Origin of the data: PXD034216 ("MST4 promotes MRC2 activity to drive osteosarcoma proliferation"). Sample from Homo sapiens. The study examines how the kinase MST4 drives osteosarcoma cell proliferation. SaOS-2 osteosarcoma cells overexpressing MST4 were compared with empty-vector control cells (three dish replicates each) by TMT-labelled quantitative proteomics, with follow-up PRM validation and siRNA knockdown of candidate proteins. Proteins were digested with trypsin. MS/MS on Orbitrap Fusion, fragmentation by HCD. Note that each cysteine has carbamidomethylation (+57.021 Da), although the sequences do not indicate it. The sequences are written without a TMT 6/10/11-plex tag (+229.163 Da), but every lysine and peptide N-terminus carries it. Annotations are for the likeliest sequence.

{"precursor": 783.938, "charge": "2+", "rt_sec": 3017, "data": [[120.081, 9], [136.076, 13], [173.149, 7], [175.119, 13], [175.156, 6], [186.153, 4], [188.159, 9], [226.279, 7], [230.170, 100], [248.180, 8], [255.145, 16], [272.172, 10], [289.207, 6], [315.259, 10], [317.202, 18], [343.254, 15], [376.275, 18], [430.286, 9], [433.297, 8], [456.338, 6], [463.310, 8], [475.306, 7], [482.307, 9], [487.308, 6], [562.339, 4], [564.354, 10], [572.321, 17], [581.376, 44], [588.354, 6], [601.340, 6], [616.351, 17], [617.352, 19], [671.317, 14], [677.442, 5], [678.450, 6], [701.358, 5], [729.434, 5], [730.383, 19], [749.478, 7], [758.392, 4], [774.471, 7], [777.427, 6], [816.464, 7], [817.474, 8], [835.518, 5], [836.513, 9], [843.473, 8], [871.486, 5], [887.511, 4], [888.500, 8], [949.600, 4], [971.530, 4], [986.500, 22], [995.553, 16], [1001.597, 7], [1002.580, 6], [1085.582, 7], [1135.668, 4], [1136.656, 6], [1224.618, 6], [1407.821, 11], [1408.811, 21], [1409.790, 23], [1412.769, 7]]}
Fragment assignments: 175.119 y1, 230.170 tag ion, 255.145 y2-NH3, 272.172 y2, 315.259 a1, 343.254 b1, 482.307 y4, 564.354 y5-NH3, 572.321 b4, 581.376 y5, 701.358 b5, 758.392 b6, 986.500 b8, 995.553 y9, 1224.618 y12
Sequences that fit:
#1 IGGN[Deamidated]EGIDVPIPR (98%)
PTMs: deamidation on N4
Monoisotopic mass: 1565.8616 Da
Explained intensity: 41%
Bond coverage: 8 of 12
Organism: Homo sapiens